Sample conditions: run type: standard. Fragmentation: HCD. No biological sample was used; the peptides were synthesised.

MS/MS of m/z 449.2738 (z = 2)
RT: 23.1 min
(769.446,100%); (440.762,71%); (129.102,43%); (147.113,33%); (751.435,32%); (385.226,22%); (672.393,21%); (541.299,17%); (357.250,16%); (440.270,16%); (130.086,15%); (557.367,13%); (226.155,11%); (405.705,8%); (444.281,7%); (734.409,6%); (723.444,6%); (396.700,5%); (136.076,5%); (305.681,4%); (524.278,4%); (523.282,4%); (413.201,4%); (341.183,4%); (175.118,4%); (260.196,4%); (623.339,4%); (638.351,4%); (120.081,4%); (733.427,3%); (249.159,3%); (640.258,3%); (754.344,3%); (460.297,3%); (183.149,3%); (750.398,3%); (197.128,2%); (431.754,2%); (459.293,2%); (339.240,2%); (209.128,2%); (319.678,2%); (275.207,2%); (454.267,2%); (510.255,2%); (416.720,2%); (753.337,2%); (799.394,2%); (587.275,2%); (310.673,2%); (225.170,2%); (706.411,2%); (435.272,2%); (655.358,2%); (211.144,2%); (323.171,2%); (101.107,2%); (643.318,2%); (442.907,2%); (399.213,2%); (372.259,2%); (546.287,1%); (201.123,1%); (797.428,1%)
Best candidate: KPDLSPLK, very high
Elemental formula: C41H72N10O12
Explained intensity: 84%
Cleavages seen: 7 of 7
Precursor neutral mass: 896.533 Da
Order not shown by the fragments: none
Peak labels:
a1+	101.107
y1-H2O+	129.102
y1-NH3+	130.086
y1+	147.113
int(PL-CO)	183.149
int(LS)	201.123
b2-NH3+	209.128
int(PL)	211.144
b2+	226.155
y2+	260.196
b6-H2O++	310.673
b6++	319.678
b3-H2O+	323.171
y3-H2O+	339.240
b3+	341.183
y3+	357.250
y7++	385.226
int(PDLS)	413.201
p-H2O++	440.270
p-NH3++	440.762
y4+	444.281
b4+	454.267
int(PDLSP)	510.255
b5+	541.299
y5+	557.367
int(PDLSPL)	623.339
b6+	638.351
y6+	672.393
a7+	723.444
b7-H2O+	733.427
b7-NH3+	734.409
b7+	751.435
y7+	769.446